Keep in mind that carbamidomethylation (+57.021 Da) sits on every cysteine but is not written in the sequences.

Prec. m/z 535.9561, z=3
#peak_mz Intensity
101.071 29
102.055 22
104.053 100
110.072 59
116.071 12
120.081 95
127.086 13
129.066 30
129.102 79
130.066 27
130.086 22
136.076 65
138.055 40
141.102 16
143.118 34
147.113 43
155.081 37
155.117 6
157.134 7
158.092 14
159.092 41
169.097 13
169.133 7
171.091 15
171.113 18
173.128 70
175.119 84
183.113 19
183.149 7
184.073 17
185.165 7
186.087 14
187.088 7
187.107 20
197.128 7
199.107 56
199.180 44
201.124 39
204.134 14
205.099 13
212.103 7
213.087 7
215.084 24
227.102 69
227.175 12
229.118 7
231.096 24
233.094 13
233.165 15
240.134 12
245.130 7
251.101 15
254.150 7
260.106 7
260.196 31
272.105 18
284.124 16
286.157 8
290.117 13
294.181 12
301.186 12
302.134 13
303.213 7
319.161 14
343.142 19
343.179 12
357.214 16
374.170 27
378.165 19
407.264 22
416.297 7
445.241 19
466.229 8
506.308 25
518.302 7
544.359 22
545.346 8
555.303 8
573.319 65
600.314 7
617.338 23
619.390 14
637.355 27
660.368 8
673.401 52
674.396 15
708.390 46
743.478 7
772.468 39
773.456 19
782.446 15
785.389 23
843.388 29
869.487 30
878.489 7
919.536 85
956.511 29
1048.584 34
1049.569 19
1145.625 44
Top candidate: KEVWGQGIATEFLK
Conf.: 0.98
Modifications: none | Precursor error: -6.1 ppm | Share of listed intensity explained: 22% | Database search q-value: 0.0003 | From protein: N-acetyltransferase domain-containing protein (NCU08390, Q7SD61) | Species: Neurospora crassa | Order not fixed by the main ion series: K1-V3, W4-G5, T10-E11
Assigned peaks: 101.071 -> Q immonium, 102.055 -> E immonium, 120.081 -> F immonium, 129.102 -> y(1)-H2O+, 130.086 -> y(1)-NH3+, 147.113 -> y(1)+, 159.092 -> W immonium, 204.134 -> y(3)++, 240.134 -> b(2)-H2O+, 260.196 -> y(2)+, 357.214 -> b(3)+, 407.264 -> y(3)+, 518.302 -> y(4)-H2O+, 600.314 -> b(5)+, 637.355 -> y(5)+, 708.390 -> y(6)+, 785.389 -> b(7)+, 878.489 -> y(8)+
Another precursor seems to contribute: AGMTVPEFVEQLKR, charge 3, m/z 535.62; its peaks: 129.066 -> b(2)+, 175.119 -> y(1)+, 260.106 -> b(3)+, 303.213 -> y(2)+, 416.297 -> y(3)+, 544.359 -> y(4)+, 673.401 -> y(5)+, 772.468 -> y(6)+, 919.536 -> y(7)+, 1145.625 -> y(9)+

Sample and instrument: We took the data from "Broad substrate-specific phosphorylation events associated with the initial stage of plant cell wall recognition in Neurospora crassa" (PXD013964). Sample source (organism): Neurospora crassa. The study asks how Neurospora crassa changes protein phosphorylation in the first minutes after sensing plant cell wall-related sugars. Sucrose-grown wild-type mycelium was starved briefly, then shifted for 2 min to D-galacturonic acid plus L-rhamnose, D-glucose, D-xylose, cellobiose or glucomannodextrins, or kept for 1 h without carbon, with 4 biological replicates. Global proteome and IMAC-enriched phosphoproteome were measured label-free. Sample conditions: strain: FGSC 2489; genotype: wild type; medium: Vogel's salts, pre-grown on 2% sucrose; treatment: glucomannodextrins; dose: 2 mM; time: 2 minute. Protease: trypsin. Analysis was carried out on Q Exactive.